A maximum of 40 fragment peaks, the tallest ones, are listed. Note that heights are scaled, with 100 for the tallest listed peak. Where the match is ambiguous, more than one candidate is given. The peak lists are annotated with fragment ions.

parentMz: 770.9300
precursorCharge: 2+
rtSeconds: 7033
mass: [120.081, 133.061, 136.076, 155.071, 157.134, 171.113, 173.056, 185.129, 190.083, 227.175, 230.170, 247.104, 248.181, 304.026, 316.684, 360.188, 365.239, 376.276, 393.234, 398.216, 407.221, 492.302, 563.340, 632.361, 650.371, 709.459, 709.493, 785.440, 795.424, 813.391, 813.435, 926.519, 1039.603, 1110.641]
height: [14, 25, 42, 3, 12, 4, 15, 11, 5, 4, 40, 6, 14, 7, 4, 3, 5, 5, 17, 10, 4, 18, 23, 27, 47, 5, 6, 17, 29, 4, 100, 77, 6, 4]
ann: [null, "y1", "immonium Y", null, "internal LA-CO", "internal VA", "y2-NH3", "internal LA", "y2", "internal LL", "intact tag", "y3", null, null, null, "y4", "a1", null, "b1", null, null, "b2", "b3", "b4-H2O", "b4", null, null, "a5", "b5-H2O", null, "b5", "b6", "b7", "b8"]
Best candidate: [TMT6plex]-YVASYLLAALGGN
Assignment confidence: near certain
Other candidates: none
Modified residues: a TMT 6/10/11-plex tag on the N-terminus
Elemental formula: C69[13C]4H114N15[15N]O20
Share of listed intensity explained: 87%
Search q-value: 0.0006
Observed mass: 1539.845 Da
Termini: one end was not made by the enzyme
Order not fixed by the main ion series: none

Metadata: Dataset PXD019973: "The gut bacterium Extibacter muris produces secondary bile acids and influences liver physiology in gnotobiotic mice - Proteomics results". The sample is from Mus musculus. Conditions of this sample: material: liver. For digestion, trypsin was used. Acquired on Q Exactive HF.